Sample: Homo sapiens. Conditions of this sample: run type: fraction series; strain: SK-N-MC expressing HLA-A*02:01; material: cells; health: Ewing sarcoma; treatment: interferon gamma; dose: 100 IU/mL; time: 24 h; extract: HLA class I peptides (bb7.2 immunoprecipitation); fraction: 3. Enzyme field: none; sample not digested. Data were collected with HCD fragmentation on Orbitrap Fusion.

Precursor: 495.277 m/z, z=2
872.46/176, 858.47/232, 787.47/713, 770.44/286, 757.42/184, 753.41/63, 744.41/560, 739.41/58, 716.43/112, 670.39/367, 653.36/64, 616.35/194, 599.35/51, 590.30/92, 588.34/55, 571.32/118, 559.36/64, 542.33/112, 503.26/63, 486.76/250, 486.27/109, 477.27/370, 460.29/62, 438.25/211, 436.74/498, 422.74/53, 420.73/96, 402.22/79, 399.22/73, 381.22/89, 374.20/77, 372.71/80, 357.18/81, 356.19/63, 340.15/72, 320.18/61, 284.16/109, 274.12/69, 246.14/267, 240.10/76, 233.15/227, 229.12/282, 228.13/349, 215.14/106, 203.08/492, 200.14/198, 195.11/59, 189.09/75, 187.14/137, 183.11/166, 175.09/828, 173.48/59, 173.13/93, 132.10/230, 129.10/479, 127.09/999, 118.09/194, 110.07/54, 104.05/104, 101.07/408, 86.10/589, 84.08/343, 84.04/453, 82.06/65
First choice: AMAKTLQQV
Confidence in the match: near certain, 99%
Modified residues: none | Molecular formula: C42H76N12O13S | Calculated monoisotopic mass: 988.5376 Da | Backbone bonds with an ion: 7 of 8 | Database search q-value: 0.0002
Marked peaks:
Imm-Q-NH3 84.04
Imm-K-NH3 84.08
Imm-L/I 86.10
Imm-Q 101.07
Imm-M 104.05
y(1) 118.09
a(2) 175.09
int(TL-CO) 187.14
int(AK) 200.14
b(2) 203.08
int(TL) 215.14
y(2)-H2O 228.13
y(2)-NH3 229.12
y(2) 246.14
b(3) 274.12
y(3)-H2O 356.19
y(3)-NH3 357.18
b(7) 2+ 372.71
y(3) 374.20
b(4) 402.22
b(8) 2+ 436.74
parent-H2O 2+ 486.27
parent-NH3 2+ 486.76
b(5) 503.26
b(6) 616.35
y(6) 716.43
b(7) 744.41
y(7)-NH3 770.44
y(7) 787.47
b(8) 872.46
Further peaks fit a co-eluting peptide: KLSNQVSTI, charge 2, m/z 495.29; its peaks: y(1) 132.10, y(2) 233.15, y(3) 320.18, b(5) 571.32, b(6) 670.39, b(7) 757.42, b(8) 858.47